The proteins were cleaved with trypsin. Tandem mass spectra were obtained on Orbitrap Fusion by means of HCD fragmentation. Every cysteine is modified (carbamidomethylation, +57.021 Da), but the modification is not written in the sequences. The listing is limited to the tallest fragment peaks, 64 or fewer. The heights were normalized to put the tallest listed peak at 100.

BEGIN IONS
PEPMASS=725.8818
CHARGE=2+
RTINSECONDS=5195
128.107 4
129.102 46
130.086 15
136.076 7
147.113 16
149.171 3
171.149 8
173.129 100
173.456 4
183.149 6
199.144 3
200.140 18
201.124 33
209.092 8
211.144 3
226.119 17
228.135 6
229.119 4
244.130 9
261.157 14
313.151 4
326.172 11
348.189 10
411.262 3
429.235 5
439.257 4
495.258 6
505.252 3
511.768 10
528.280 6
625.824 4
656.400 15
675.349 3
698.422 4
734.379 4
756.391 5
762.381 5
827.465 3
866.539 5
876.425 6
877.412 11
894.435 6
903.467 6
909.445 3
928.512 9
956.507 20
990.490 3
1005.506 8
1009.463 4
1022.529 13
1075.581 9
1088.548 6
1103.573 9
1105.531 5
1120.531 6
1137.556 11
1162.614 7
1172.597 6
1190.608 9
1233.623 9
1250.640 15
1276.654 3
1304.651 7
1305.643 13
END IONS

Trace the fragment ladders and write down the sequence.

Neutral precursor mass: 1449.749 Da, from m/z 725.8818 at charge 2+.

y ladder (C-terminus first), start = water + proton (19.018):
y1 147.113: +128.095 = K
y2 261.157: +114.044 = N
y3 348.189: +87.032 = S
y4 495.258: +147.069 = F
y ion 909.445: +414.187 = a gap, left open
y ion 1022.529: +113.084 = L/I
y ion 1137.556: +115.027 = D
y ion 1250.640: +113.084 = L/I
What is left from the last y ion to MH+: 200.12 = perhaps L/I + S, or T + V (order unknown)

The b ladder begins at 1.007 (a proton) and is read from the N-terminus:
b2 201.124: +200.117 = perhaps L/I + S, or T + V (order unknown)
b4 429.235: +228.111 = perhaps D + L/I, or E + V, or M + P (order unknown)
b6 698.422: +269.187 = perhaps L/I + R (order unknown)
b7 827.465: +129.043 = E
b8 956.507: +129.042 = E
b9 1103.573: +147.066 = F
b10 1190.608: +87.035 = S
b11 1304.651: +114.043 = N
What is left from the last b ion to MH+ less water: 128.09 = K

Given the precursor mass, the b ion at 698.422 and the y ion at 909.445 break bonds that are 156.10 apart: R

Putting the steps together: [200.117 Da]LDLREEFSNK. This is not a full sequence. I and L are not distinguished.

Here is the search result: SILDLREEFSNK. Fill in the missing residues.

SI accounts for the 200.117 gap (calc. 200.116).
Peptide mass: 1449.746 Da (calculated).

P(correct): 99%
Annotation: [(147.11, "y1"), (261.16, "y2"), (348.19, "y3"), (495.26, "y4"), (909.45, "y7"), (1022.53, "y8"), (511.77, "y8(2+)"), (1137.56, "y9"), (1250.64, "y10"), (625.82, "y10(2+)"), (201.12, "b2"), (429.24, "b4"), (698.42, "b6"), (827.47, "b7"), (956.51, "b8"), (1103.57, "b9"), (1190.61, "b10"), (1304.65, "b11"), (129.10, "y1-H2O"), (130.09, "y1-NH3"), (244.13, "y2-NH3"), (1005.51, "y8-NH3"), (1120.53, "y9-NH3"), (1233.62, "y10-NH3"), (1172.60, "b10-H2O"), (173.13, "a2"), (928.51, "a8"), (1075.58, "a9"), (1162.61, "a10"), (1276.65, "a11"), (229.12, "internal-LD"), (528.28, "internal-LREE")]